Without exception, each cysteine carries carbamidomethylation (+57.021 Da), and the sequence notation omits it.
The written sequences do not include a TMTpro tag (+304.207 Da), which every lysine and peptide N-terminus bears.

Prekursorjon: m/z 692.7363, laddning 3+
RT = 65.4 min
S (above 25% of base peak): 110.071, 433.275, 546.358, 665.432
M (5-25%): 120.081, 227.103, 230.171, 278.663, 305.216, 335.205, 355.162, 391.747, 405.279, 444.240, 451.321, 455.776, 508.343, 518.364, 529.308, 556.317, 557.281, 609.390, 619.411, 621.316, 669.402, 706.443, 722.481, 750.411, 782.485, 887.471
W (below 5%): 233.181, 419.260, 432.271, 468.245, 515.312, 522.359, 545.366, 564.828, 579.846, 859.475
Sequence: NHLLQFALESPAK
Match probability: 0.90
Calculated monoisotopic mass: 2075.2025 Da
Error: -7.4 ppm
Cleavages seen: 11 of 12
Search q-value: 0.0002
Protein: E3 ubiquitin-protein ligase RAD18 (RAD18, Q9NS91)
Position in protein: 90-102
Protein's organism: Homo sapiens
Residues whose order the peaks leave open: L8-E9
Fragment matches:
451.321 → y1
522.359 → y2
619.411 → y3
706.443 → y4
419.260 → b1
556.317 → b2
278.663 → b2²⁺
669.402 → b3
335.205 → b3²⁺
782.485 → b4
391.747 → b4²⁺
455.776 → b5²⁺
529.308 → b6²⁺
564.828 → b7²⁺
110.071 → Imm-H
120.081 → Imm-F
305.216 → cleaved tag

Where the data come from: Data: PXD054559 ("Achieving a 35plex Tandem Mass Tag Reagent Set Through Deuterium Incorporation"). The sample under study is from Homo sapiens. Digest: trypsin. The technique used to fragment the peptides was HCD.